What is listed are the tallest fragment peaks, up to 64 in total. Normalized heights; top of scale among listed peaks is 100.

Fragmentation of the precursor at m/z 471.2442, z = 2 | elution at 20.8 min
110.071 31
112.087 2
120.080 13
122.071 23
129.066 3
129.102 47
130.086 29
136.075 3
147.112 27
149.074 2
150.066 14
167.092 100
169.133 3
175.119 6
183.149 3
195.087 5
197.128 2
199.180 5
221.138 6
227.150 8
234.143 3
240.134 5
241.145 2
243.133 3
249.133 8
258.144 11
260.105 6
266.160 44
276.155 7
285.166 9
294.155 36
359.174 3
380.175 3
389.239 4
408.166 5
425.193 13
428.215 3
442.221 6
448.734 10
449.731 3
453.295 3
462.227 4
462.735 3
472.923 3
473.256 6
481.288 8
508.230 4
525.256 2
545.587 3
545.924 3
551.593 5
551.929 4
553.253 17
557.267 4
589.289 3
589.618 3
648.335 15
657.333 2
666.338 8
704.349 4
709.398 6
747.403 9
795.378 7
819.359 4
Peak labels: y1+ = 147.112, y2+ = 276.155, y3+ = 389.239, y5+ = 648.335, y6+ = 747.403, b1+ = 195.087, b2+ = 294.155, b3+ = 425.193, b4+ = 553.253, b5+ = 666.338, b6+ = 795.378, y1-H2O+ = 129.102, y1-NH3+ = 130.086, y2-H2O+ = 258.144, a1+ = 167.092, a2+ = 266.160, a4+ = 525.256, parent-NH3++ = 462.735, int(LE) = 243.133, int(MQ) = 260.105, int(VMQ) = 359.174, imm. H = 110.071
Candidate peptides:
1. [Carbamidomethyl]-HVMQLEK, probability 50%
2. H[Carbamidomethyl]VMQLEK, probability 40%
These differ only in where the modification sits.
From protein: AT-rich interactive domain-containing protein 2 (ARID2, Q68CP9)
Species: Homo sapiens

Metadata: Taxonomy: Homo sapiens. Recorded for this sample: strain: Expi293F; material: purified recombinant PBAF complex bound to acetylated nucleosome; treatment: DSS cross-linking with ADP-BeF3. Digestion enzyme: trypsin. Tandem mass spectra were obtained on Q Exactive by means of HCD fragmentation.